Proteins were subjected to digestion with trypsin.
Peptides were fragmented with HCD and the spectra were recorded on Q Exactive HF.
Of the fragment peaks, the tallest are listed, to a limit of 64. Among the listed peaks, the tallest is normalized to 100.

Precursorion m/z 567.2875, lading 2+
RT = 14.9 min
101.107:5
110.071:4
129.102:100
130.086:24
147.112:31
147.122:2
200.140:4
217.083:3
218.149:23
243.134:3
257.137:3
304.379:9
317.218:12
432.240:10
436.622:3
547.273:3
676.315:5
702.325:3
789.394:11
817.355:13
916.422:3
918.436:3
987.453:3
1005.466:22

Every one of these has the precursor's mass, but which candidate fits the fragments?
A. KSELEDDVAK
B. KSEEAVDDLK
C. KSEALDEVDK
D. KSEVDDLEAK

A; KSELEDDVAK. A count of matched b and y ions gives 13 for A, 5 for B, 5 for C and 7 for D.

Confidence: almost certain, 99%
Fragment ions:
y1	147.112
y2	218.149
y3	317.218
y4	432.240
y5	547.273
y6	676.315
y7	789.394
y8	918.436
y9	1005.466
b6	702.325
b7	817.355
b8	916.422
b9	987.453
y1-H2O	129.102
y1-NH3	130.086
y2-H2O	200.140
a1	101.107
internal SE	217.083
internal EL	243.134